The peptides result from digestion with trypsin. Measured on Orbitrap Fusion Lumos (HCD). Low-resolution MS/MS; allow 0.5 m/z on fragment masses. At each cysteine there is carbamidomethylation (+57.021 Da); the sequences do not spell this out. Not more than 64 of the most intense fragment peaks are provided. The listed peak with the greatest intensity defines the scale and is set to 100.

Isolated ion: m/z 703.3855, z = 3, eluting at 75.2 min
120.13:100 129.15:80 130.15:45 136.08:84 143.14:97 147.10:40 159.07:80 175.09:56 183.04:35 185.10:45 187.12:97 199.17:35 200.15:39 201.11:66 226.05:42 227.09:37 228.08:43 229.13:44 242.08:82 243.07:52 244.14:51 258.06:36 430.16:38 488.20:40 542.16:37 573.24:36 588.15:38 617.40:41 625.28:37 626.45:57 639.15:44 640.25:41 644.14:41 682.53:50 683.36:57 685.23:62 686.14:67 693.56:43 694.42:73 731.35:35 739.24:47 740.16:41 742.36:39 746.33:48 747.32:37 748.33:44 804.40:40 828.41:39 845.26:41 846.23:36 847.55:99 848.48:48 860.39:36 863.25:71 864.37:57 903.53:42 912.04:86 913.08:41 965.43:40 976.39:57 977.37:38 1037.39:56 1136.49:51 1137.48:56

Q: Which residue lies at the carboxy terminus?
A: The residue is arginine (R).

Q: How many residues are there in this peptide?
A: It has 19 residues.

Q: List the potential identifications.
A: GEVESELINTAHTNVLLLR (high, 99%)

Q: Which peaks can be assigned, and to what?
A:
| m/z | ion |
|---|---|
| 159.07 | a2 |
| 175.09 | y1 |
| 187.12 | b2 |
| 258.06 | a3 |
| 626.45 | y11^2 |
| 683.36 | y12^2 |
| 748.33 | b14^2 |
| 804.40 | y14^2 |
| 828.41 | y7 |
| 847.55 | y15^2 |
| 912.04 | y16^2 |
| 965.43 | y8 |
| 1137.48 | y10 |

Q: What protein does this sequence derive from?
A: Leucine zipper transcription factor-like protein 1 (A0A913Y5W2), residues 66 to 84 (other genes whose proteins hold it: 1).

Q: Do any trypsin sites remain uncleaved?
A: There are none.

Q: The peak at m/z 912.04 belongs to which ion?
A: At m/z 912.04 the ion is y16^2, which denotes the last 16 residues (ESELINTAHTNVLLLR), charge 2+.

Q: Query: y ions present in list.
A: y1, y7, y8, y10, y11, y12, y14, y15 and y16.